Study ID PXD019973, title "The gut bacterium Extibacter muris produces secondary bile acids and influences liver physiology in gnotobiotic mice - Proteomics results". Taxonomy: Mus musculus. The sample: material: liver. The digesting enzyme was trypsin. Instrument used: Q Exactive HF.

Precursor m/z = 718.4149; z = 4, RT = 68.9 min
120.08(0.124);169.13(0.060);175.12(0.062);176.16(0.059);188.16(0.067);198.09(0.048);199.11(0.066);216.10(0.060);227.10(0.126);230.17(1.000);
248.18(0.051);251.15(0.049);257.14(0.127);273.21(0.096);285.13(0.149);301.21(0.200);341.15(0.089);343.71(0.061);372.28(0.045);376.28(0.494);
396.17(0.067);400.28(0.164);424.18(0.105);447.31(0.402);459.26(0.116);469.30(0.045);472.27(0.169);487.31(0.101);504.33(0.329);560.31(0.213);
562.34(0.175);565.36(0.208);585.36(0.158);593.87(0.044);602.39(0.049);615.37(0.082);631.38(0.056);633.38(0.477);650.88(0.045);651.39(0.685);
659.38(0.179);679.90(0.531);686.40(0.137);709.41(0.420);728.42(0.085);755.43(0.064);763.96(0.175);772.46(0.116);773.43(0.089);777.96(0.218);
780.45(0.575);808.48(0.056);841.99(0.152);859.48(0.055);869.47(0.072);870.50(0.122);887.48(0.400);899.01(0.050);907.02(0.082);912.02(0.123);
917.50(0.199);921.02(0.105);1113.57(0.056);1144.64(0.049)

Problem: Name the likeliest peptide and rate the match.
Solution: (tmt)-AVC(cam)VLK(tmt)GDGPVQGTIHFEQK(tmt), high

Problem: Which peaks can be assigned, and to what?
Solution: 376.28 (y1), 504.33 (y2), 633.38 (y3), 780.45 (y4), 917.50 (y5), 459.26 (y5^2+), 301.21 (b1), 400.28 (b2), 560.31 (b3), 659.38 (b4), 772.46 (b5), 565.36 (b6^2+), 593.87 (b7^2+), 651.39 (b8^2+), 679.90 (b9^2+), 728.42 (b10^2+), 777.96 (b11^2+), 841.99 (b12^2+), 870.50 (b13^2+), 921.02 (b14^2+), 487.31 (y2-17), 615.37 (y3-18), 585.36 (b7-17^2+), 912.02 (b14-18^2+), 273.21 (a1), 372.28 (a2), 631.38 (a4), 251.15 (int IH), 257.14 (int HF-28), 285.13 (int HF), 120.08 (imm F), 230.17 (intact tag)

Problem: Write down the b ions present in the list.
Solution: b1, b2, b3, b4, b5, b6, b7, b8, b9, b10, b11, b12, b13 and b14.